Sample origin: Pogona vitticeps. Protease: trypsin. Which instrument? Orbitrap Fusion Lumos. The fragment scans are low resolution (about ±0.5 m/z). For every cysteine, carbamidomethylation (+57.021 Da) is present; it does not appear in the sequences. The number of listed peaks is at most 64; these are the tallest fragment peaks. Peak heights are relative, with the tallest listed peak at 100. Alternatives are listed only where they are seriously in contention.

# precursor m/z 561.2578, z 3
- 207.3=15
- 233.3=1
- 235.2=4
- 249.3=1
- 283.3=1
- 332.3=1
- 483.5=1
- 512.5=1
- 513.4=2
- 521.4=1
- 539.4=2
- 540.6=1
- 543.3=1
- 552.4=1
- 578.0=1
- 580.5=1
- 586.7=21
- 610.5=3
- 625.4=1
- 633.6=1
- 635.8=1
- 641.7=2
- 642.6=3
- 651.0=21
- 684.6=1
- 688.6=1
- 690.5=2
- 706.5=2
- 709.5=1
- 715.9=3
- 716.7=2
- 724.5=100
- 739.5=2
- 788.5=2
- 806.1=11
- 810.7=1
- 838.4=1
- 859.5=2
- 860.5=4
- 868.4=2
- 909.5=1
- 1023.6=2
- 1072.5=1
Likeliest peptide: AYFEFREEAYNSR, almost certain, 99%
Calculated monoisotopic mass: 1680.7532 Da
Explained intensity: 78%
Bonds covered: 8 of 12
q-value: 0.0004
Peak assignments:
539.4: y4
610.5: y5 +A
739.5: y6 +E
868.4: y7 +E
586.7: y9²⁺ +FR
651.0: y10²⁺ +E
724.5: y11²⁺ +F
806.1: y12²⁺ +Y
235.2: b2 +AY
1072.5: b8
207.3: a2